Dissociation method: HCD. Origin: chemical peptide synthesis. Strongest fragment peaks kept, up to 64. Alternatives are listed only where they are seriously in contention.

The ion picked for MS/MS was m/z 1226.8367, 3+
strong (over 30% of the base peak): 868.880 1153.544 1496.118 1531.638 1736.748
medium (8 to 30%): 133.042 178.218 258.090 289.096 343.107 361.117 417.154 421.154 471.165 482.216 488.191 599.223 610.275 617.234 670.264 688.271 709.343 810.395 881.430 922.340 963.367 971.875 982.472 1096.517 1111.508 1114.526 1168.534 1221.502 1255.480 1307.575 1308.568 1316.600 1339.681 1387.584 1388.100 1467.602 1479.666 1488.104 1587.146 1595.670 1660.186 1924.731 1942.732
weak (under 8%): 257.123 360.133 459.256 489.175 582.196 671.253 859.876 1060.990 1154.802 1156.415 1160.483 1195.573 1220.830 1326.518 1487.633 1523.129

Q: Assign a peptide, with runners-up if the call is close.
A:
- EAC[Carbamidomethyl]QQAGC[Carbamidomethyl]C[Carbamidomethyl]YDNTREVPC[Carbamidomethyl]YYGNTATVQC[Carbamidomethyl]FR 99%

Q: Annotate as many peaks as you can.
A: 482.216 = y3; 610.275 = y4; 709.343 = y5; 810.395 = y6; 881.430 = y7; 982.472 = y8; 1096.517 = y9; 1153.544 = y10; 1316.600 = y11; 1479.666 = y12; 1736.748 = y14; 868.880 = y14++; 1060.990 = y17++; 1111.508 = y18++; 1168.534 = y19++; 1307.575 = y21++; 1387.584 = y22++; 1467.602 = y23++; 1496.118 = y24++; 1531.638 = y25++; 1595.670 = y26++; 361.117 = b3; 489.175 = b4; 617.234 = b5; 688.271 = b6; 922.340 = b15++; 1942.732 = b16; 971.875 = b16++; 859.876 = y14-H2O++; 1523.129 = y25-NH3++; 1587.146 = y26-NH3++; 343.107 = b3-H2O; 471.165 = b4-H2O; 599.223 = b5-H2O; 670.264 = b6-H2O; 1924.731 = b16-H2O; 963.367 = b16-NH3++; 1220.830 = prec-H2O+++; 257.123 = internal QQ; 258.090 = internal PC[Carbamidomethyl]; 289.096 = internal C[Carbamidomethyl]Q; 360.133 = internal AC[Carbamidomethyl]Q; 417.154 = internal C[Carbamidomethyl]QQ; 421.154 = internal PC[Carbamidomethyl]Y; 488.191 = internal AC[Carbamidomethyl]QQ; 133.042 = imm. C(cam)

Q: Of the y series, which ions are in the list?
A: y3, y4, y5, y6, y7, y8, y9, y10, y11, y12, y14, y17, y18, y19, y21, y22, y23, y24, y25 and y26.

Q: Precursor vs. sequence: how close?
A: Referenced to the computed m/z of 1226.8356, the error is +0.9 ppm.